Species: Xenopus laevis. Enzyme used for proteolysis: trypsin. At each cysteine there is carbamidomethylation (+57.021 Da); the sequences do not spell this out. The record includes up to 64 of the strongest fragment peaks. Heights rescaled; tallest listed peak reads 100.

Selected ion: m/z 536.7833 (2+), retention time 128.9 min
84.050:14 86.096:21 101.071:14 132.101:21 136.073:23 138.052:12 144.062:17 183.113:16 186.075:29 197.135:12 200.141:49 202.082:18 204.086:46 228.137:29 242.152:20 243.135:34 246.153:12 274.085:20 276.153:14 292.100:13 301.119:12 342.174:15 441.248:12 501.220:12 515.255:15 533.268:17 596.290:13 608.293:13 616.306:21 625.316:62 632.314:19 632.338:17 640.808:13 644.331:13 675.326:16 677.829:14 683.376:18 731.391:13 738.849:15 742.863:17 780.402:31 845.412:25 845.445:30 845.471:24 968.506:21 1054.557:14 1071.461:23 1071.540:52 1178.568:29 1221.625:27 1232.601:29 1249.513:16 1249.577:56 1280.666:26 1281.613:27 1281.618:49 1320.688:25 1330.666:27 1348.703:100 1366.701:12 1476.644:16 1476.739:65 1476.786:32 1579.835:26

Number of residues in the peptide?
Length: 9 residues.

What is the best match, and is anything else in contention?
NLNVVEQEK
Certainty: 90%
Other contenders: none

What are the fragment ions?
86.096 is L/I immonium; 101.071 is Q immonium; 200.141 is a2; 228.137 is b2; 276.153 is y2; 342.174 is b3; 441.248 is b4; 515.255 is y4-H2O; 533.268 is y4; 632.314 is y5; 731.391 is y6; 780.402 is b7-NH3; 845.445 is y7

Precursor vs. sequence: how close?
theoretical_mz=536.7853; error=-3.7 ppm.

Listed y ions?
y2, y4, y5, y6 and y7.

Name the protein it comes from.
Alpha-enolase (eno1, P08734), residues 81 to 89 (shared; other genes: 2).